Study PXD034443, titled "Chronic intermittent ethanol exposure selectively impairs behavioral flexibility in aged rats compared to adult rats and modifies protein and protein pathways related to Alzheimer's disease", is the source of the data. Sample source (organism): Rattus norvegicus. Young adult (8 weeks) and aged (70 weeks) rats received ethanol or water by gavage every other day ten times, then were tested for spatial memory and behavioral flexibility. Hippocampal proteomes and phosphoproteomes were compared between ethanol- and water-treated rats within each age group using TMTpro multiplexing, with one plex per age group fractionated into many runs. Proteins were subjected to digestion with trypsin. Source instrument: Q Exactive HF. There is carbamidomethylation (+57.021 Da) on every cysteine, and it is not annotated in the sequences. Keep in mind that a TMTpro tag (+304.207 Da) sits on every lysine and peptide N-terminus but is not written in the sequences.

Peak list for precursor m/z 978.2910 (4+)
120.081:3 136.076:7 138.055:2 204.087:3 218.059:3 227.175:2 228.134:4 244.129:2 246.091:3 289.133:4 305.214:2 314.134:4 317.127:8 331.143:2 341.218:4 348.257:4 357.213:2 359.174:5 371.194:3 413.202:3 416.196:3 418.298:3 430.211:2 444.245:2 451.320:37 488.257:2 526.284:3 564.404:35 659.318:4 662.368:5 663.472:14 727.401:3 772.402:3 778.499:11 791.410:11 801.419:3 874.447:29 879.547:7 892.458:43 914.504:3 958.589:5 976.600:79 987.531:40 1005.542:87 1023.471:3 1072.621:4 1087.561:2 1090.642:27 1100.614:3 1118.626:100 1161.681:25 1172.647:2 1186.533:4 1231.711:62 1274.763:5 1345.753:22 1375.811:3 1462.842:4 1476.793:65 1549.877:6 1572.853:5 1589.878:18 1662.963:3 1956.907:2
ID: LEDETLLINMICGVVSGVISSTIANPTDVLK
Probability correct: 99%
PTMs: only the fixed ones; Theoretical neutral mass: 3909.1340 Da; Explained intensity: 93%; Backbone bonds with an ion: 23 of 30; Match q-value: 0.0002; Neutral mass: 3909.135 Da; Residues the ladder does not order: E2-D3, C12-V18
Annotation: internal CG (218.059), internal LL (227.175), internal IN (228.134), internal VSG (244.129), internal NM (246.091), whole tag (305.214), internal PTD (314.134), internal CGV (317.127), internal ICG (331.143), internal LIN (341.218), internal SGVI (357.213), internal INM (359.174), internal PTDV (413.202), internal CGVV (416.196), b1 (418.298), internal ICGV (430.211), y1 (451.320), internal PTDVL (526.284), y2 (564.404), b3 (662.368), y3 (663.472), y4 (778.499), b4 (791.410), b5-H2O (874.447), y5 (879.547), b5 (892.458), y6-H2O (958.589), y6 (976.600), b6-H2O (987.531), b6 (1005.542), y7 (1090.642), b7-H2O (1100.614), b7 (1118.626), y8 (1161.681), b8 (1231.711), y9 (1274.763), b9 (1345.753), y10 (1375.811), y11 (1462.842), b10 (1476.793), y12 (1549.877), b11-NH3 (1572.853), b11 (1589.878), y13 (1662.963)